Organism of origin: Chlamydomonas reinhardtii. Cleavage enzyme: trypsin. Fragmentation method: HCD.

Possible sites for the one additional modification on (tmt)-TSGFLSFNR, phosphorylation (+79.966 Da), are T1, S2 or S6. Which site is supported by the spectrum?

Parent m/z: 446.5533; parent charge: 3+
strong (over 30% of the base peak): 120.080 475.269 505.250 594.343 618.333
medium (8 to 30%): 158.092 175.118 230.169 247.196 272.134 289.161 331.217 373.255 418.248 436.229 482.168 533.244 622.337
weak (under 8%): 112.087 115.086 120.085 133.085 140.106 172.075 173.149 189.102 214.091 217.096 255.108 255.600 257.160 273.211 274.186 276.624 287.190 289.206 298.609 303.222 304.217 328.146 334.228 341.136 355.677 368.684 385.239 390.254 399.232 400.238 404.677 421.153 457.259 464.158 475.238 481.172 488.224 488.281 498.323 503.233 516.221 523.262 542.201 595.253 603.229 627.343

The ions b2 at 418.248, b3 at 475.269 and b4 at 622.337 fit S6 and not S2. Take b2 at 418.248, b3 at 475.269 and b4 at 622.337: this evidence fits S6 and not T1. Site = S6; peptide = (tmt)-TSGFLS(ph)FNR.

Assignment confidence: 0.99
Peaks accounted for:
175.12 y1
289.16 y2
436.23 y3
603.23 y4
331.22 b1
418.25 b2
475.27 b3
622.34 b4
158.09 y1-NH3
272.13 y2-NH3
505.25 y4-H3PO4
618.33 y5-H3PO4
400.24 b2-H2O
457.26 b3-H2O
303.22 a1
390.25 a2
594.34 a4
542.20 int LS(ph)FN
112.09 R-NH3 immonium
120.08 F immonium
230.17 intact tag